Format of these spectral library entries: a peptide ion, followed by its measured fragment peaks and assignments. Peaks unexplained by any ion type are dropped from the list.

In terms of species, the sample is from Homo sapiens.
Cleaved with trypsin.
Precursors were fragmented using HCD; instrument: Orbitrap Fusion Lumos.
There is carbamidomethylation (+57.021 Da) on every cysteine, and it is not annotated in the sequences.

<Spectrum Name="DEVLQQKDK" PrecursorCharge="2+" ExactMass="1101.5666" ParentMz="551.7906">
<mz>129.102 130.086 147.113 185.165 213.160 217.082 242.150 244.129 245.077 257.124 257.161 262.140 316.150 344.145 370.209 372.188 372.225 380.222 390.235 429.756 457.230 485.273 494.277 500.283 501.267 518.294 628.342 629.326 646.352 742.411 759.436 841.479 858.504 956.469</mz>
<intensity>42 6 14 6 3 45 5 3 100 4 6 12 3 36 3 2 4 8 12 19 4 5 6 6 9 14 12 18 28 5 68 3 32 4</intensity>
<label>"y1-H2O" "y1-NH3" "y1" "int VL-CO" "int VL" "a2" "int LQ" "y2-H2O" "b2" "int QQ" "int QK" "y2" "a3" "b3" "int LQQ" "int QKD" "y3-H2O" "y6++" "y3" "y7++" "b4" "y8-H2O++" "y8++" "y4-H2O" "y4-NH3" "y4" "y5-H2O" "y5-NH3" "y5" "y6-NH3" "y6" "y7-NH3" "y7" "b8"</label>
</Spectrum>
Confidence: 99%

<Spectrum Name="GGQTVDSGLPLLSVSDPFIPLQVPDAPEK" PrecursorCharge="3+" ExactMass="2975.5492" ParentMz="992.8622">
<mz>169.097 173.128 183.149 187.107 201.123 211.144 217.133 243.109 245.128 324.228 326.146 339.203 344.157 355.198 358.212 360.155 373.208 425.215 438.271 443.225 444.245 547.298 650.349 656.325 755.394 797.379 815.390 883.451 996.538 1007.514 1025.519 1093.588 1120.600 1138.609 1206.672 1306.697 1353.745 1450.795 1526.772 1527.770 1565.825 1652.853 1653.852 1770.895 1883.972</mz>
<intensity>3 5 10 3 5 7 9 3 10 4 4 14 3 7 5 3 12 6 9 5 9 8 3 44 13 12 11 10 4 3 4 100 3 6 5 4 4 13 4 4 4 3 5 3 3</intensity>
<label>"int AP" "int TV-CO" "int LP-CO" "y3++" "int TV" "int LP" "int PF-CO" "b3" "int PF" "int LPL" "b4-H2O" "int PLQ" "b4" "y3-H2O" "int PFI" "int DPF" "y3" "b5-H2O" "int PLQV" "b5" "y4" "y10++" "int PLQVPD" "y6" "y7" "b9-H2O" "b9" "y8" "y9" "b11-H2O" "b11" "y10" "b12-H2O" "b12" "y11" "b14-H2O" "y12" "y13" "b16" "b16 iso1" "y14" "y15" "y15 iso1" "b18" "b19"</label>
</Spectrum>
Confidence: 98%